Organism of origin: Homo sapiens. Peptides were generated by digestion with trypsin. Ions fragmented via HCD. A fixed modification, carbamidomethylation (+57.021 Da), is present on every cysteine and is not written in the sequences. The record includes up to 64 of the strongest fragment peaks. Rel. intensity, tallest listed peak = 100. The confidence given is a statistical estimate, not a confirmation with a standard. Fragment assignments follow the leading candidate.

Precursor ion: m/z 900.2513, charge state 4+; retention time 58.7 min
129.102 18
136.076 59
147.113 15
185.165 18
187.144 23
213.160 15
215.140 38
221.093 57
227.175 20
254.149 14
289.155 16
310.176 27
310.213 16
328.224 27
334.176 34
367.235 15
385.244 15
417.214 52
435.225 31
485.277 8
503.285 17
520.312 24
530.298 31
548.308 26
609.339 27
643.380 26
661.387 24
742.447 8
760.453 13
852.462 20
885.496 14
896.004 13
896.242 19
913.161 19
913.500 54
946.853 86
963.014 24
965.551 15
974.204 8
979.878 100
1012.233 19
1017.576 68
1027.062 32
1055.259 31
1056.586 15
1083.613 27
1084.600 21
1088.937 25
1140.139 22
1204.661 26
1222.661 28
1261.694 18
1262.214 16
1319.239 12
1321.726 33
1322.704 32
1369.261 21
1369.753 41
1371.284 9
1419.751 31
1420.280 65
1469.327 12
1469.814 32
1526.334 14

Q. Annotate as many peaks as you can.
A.
147.113,y1 +K
310.176,y2 +Y
609.339,y4 +WL
852.462,y6 +KD
965.551,y7 +L
1222.661,y9 +EQ
1321.726,y10 +V
963.014,y15++
1027.062,y16++ +K
1083.613,y17++ +I
1140.139,y18++ +L
1204.661,y19++ +E
1369.261,y22++ +TDL
913.161,y22+++
1419.751,y23++ +T
946.853,y23+++
1469.327,y24++ +V
979.878,y24+++
1017.576,y25+++ +L
1055.259,y26+++ +L
1088.937,y27+++ +T
221.093,b2 +YG
334.176,b3 +L
435.225,b4 +T
548.308,b5 +L
661.387,b6 +L
760.453,b7 +V
129.102,y1-H2O
417.214,b4-H2O
530.298,b5-H2O
643.380,b6-H2O
742.447,b7-H2O
520.312,a5
896.004,parent-NH3++++
185.165,internal-LV-CO
187.144,internal-LT-CO
213.160,internal-LV
215.140,internal-LT
227.175,internal-LL
310.213,internal-LTL-H2O
328.224,internal-LTL
385.244,internal-GLTL
136.076,Imm-Y
913.500,y22+++ isotope
1369.753,y22++ isotope

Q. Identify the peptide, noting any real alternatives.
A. YGLTLLVTTDLELIKYLNNVVEQLKDWLYK (99%)

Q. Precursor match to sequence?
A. The m/z should be 900.2509 in theory, so the error is +0.4 ppm.

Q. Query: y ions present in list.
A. y1, y2, y4, y6, y7, y9, y10, y15, y16, y17, y18, y19, y22, y23, y24, y25, y26 and y27.

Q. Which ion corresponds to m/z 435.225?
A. The peak at m/z 435.225 comes from b4, that is, the first 4 residues (YGLT), charge 1+.